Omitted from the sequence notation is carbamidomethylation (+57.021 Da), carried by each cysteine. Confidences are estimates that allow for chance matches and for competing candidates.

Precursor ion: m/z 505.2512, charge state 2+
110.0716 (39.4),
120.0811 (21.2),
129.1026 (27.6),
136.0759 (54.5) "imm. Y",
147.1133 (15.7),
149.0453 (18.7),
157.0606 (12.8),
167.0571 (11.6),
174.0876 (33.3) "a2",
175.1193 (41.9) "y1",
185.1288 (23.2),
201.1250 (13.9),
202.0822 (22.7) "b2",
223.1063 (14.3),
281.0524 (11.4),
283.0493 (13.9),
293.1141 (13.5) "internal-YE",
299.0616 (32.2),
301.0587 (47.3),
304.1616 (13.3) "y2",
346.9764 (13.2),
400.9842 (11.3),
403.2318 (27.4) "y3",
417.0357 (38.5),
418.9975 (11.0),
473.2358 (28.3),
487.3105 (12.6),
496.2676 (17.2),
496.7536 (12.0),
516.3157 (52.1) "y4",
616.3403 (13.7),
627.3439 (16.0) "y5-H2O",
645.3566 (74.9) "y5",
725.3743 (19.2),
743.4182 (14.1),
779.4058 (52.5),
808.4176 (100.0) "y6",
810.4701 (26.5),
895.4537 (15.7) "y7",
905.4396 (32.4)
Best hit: NSYEIVER
Confidence: 0.99
Other possibilities: none in contention
Cleavages seen: 7 of 7
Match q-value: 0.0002
Protein match: Catalase-peroxidase (katG, Q9KRS6)
Residues: 659-666
Protein's organism: Vibrio cholerae
Neutral mass: 1008.488 Da

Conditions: Derived from Vibrio cholerae O1 biovar El Tor str. N16961. Sample conditions: strain: N16961; material: membrane fraction; fraction: gel band 10. Proteins were subjected to digestion with trypsin. Run on Orbitrap Fusion Lumos.